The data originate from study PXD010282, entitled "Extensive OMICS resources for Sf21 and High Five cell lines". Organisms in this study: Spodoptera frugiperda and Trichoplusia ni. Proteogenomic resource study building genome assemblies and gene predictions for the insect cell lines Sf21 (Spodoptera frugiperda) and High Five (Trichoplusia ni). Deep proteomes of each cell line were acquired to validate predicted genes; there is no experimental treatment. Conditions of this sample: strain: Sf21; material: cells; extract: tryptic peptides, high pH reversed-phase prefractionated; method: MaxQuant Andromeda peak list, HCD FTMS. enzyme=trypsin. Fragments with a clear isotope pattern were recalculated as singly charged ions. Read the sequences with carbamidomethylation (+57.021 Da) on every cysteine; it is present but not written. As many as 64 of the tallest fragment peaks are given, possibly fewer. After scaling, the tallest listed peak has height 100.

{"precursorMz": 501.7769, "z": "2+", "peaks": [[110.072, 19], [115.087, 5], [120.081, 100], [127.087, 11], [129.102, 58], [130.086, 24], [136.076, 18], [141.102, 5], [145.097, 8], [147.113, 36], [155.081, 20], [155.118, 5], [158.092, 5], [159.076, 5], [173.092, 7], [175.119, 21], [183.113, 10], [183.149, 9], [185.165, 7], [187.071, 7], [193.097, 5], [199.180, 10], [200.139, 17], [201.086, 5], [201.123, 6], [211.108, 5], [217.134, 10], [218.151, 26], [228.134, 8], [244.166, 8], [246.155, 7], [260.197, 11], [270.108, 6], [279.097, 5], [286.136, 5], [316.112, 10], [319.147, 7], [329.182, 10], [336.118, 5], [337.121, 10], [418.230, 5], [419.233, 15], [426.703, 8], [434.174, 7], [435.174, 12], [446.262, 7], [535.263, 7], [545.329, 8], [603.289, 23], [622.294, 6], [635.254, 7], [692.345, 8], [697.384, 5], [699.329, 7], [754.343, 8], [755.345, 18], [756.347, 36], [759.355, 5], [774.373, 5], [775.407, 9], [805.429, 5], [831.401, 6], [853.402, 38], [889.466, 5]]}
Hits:
1. INTEVGELK (0.98)
Modifications: none
Chemical formula: C43H75N11O16
Bond coverage: 7 of 8
Observed mass: 1001.539 Da
What each peak is: 129.102 y1-H2O | 130.086 y1-NH3 | 147.113 y1 | 200.139 a2 | 211.108 b2-NH3 | 228.134 b2 | 260.197 y2 | 329.182 b3 | 446.262 y4 | 545.329 y5 | 889.466 y8